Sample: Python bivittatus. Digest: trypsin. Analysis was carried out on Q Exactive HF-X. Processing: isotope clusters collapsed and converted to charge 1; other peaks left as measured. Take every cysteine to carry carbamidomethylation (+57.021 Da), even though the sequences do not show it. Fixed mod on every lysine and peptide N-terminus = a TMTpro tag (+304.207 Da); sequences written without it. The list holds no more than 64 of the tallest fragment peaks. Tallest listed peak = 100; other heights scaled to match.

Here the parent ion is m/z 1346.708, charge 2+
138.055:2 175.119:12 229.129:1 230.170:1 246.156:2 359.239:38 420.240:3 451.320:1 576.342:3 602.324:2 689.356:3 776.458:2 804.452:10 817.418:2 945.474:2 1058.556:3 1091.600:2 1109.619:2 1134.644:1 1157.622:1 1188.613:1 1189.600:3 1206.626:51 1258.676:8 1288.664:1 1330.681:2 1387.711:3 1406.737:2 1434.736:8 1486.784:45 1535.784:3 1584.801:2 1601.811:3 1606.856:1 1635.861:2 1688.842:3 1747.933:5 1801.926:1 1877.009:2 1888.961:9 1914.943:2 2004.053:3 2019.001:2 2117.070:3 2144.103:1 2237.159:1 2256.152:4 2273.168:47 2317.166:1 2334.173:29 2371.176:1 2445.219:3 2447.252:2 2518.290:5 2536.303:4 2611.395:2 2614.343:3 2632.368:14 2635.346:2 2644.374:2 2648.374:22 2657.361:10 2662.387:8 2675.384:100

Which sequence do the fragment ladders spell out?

The precursor has m/z 1346.708 and charge 2+, which gives a neutral mass of 2691.401 Da.

With water plus a proton (19.018) as the starting point, the y ladder from the C-terminus reads:
y1 175.119: +156.101 = R
y2 246.156: +71.037 = A
y3 359.239: +113.083 = L/I
y(n) 602.324: +243.085 = perhaps D + Q, or E + N, or G + W (order unknown)
y(n) 689.356: +87.032 = S
y(n) 817.418: +128.062 = Q
y(n) 945.474: +128.056 = Q
y(n) 1058.556: +113.082 = L/I
y(n) 1157.622: +99.066 = V
y(n) 1258.676: +101.054 = T
y(n) 1387.711: +129.035 = E
y(n) 1486.784: +99.073 = V
y(n) 1601.811: +115.027 = D
y(n) 1688.842: +87.031 = S
y(n) 1801.926: +113.084 = L/I
y(n) 1888.961: +87.035 = S
y(n) 2117.070: +228.109 = perhaps D + L/I, or E + V, or M + P (order unknown)
y(n) 2273.168: +156.098 = R
Gap from the last y ion to MH+: 419.24 = D with the terminal +304.21

b ions: N-terminus first, starting mass one proton (1.007):
b1 420.240: +419.233 = D with the terminal +304.21
b2 576.342: +156.102 = R
b4 804.452: +228.110 = perhaps D + L/I, or E + V, or M + P (order unknown)
b(n) 1091.600: +287.148 = perhaps M + R (order unknown)
b(n) 1206.626: +115.026 = D
b(n) 1434.736: +228.110 = perhaps D + L/I, or E + V, or M + P (order unknown)
b(n) 1535.784: +101.048 = T
b(n) 1747.933: +212.149 = perhaps L/I + V (order unknown)
b(n) 2004.053: +256.120 = a mass that would fit Q + Q
b(n) 2334.173: +330.120 = residues left unassigned
b(n) 2447.252: +113.079 = L/I
b(n) 2518.290: +71.038 = A
Taking water and the last b ion from MH+ leaves 156.11 = R

The steps fix DR<gap 228.110>SLSDVETVLQQS<gap 243.085>LAR, where a mass stands for residues that they leave open. Each L may be isoleucine.

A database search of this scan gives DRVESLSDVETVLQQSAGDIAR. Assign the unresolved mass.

- VE: calculated 228.111, observed 228.110
- AGD: calculated 243.086, observed 243.085
The peptide's calculated mass is 2691.400 Da.

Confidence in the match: very high, 99%
Fragment assignments: 175.119 [y1], 246.156 [y2], 359.239 [y3], 602.324 [y6], 689.356 [y7], 817.418 [y8], 945.474 [y9], 1058.556 [y10], 1157.622 [y11], 1258.676 [y12], 1387.711 [y13], 1486.784 [y14], 1601.811 [y15], 1688.842 [y16], 1801.926 [y17], 1888.961 [y18], 2117.070 [y20], 2273.168 [y21], 420.240 [b1], 576.342 [b2], 804.452 [b4], 1091.600 [b7], 1206.626 [b8], 1434.736 [b10], 1535.784 [b11], 1747.933 [b13], 2004.053 [b15], 2334.173 [b19], 2447.252 [b20], 2518.290 [b21], 229.129 [y2-NH3], 2256.152 [y21-NH3], 1188.613 [b8-H2O], 1189.600 [b8-NH3], 1288.664 [b9-NH3], 2144.103 [b17-H2O], 776.458 [a4], 1406.737 [a10]